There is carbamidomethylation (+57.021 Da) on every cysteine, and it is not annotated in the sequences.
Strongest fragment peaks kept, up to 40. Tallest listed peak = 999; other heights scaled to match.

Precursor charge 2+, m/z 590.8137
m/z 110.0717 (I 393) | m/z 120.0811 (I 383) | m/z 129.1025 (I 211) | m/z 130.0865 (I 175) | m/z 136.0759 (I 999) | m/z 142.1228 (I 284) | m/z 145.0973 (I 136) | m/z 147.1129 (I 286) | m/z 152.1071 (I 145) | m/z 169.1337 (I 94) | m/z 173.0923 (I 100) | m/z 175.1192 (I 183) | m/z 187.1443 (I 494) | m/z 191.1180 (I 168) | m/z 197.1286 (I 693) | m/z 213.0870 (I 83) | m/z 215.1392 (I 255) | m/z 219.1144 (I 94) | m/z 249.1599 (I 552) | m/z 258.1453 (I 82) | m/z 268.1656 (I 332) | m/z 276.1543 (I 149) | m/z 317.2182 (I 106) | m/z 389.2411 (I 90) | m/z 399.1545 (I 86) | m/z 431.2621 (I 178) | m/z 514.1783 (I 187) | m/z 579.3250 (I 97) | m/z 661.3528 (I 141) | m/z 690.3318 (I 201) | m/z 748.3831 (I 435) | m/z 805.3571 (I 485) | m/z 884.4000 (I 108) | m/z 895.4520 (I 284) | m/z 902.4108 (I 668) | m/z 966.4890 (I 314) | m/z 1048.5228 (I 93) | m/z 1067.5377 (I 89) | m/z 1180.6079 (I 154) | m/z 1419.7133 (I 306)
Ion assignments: b2-H2O at 197.1286, a2 at 187.1443, y7 at 748.3831, Imm-F at 120.0811, b3-H2O at 268.1656, y9 at 966.4890, y1 at 147.1129, y8 at 895.4520, b2 at 215.1392, y1-H2O at 129.1025, y4 at 431.2621, y1-NH3 at 130.0865, int. AF-CO at 191.1180, y6 at 661.3528, int. TA-CO at 145.0973, y3 at 317.2182, int. TA at 173.0923, int. AF at 219.1144, y10 at 1067.5377
Best match: LTAFSTENGIK
Assignment confidence: high
PTMs: none
Calculated monoisotopic mass: 1179.6136 Da
Precursor error: -0.6 ppm
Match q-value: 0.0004
Taxon: Spodoptera frugiperda
Neutral mass: 1179.613 Da

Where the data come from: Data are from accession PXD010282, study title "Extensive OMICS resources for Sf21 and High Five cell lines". Organisms in this study: Spodoptera frugiperda and Trichoplusia ni. Sample conditions: strain: Sf21; material: cells; extract: tryptic peptides, high pH reversed-phase prefractionated; method: MaxQuant Andromeda peak list, HCD FTMS. Protease used: trypsin. Processing: isotope clusters collapsed and converted to charge 1; other peaks left as measured.